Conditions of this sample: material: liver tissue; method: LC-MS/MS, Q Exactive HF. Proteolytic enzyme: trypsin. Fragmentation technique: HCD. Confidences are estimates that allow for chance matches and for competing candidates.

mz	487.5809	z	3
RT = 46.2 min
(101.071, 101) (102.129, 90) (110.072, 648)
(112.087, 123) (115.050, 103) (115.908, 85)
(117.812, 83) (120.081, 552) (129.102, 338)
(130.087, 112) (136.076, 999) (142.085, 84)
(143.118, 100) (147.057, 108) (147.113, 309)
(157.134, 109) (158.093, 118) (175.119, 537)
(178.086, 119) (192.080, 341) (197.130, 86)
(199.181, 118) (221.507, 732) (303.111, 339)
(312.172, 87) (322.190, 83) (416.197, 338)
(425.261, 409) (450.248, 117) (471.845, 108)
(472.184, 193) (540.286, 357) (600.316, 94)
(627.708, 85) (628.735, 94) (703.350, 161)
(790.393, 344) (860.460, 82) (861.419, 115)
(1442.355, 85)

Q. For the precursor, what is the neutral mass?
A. Mass (neutral) 1459.721 Da, computed as (m/z − 1.00728) × 3.

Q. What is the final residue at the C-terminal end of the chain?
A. Arginine, i.e. R.

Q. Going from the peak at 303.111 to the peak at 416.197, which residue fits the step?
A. Gap 113.086: leucine or isoleucine (L/I), residue mass 113.084.

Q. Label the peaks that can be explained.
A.
y1 +R 175.119
y2 +H 312.172
y3 +L 425.261
y4 +D 540.286
y5 +Y 703.350
y6 +S 790.393
y7 +A 861.419
b2 +[Carbamyl]-MQ 303.111
b3 +L 416.197
b5 +LA 600.316
y1-NH3 158.093
a1 147.057
immonium Q 101.071
immonium H 110.072
immonium R-NH3 112.087
immonium Y 136.076

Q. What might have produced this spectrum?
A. [Carbamyl]-MQLLAASYDLHR (99%)

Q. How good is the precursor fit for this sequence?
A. By calculation the m/z is 487.5820, which means an error of -2.3 ppm.

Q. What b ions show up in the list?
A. b2, b3 and b5.

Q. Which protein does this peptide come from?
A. Spectrin beta chain, erythrocytic (SPTB, P11277), residues 1790 to 1801.

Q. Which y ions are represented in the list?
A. y1, y2, y3, y4, y5, y6 and y7.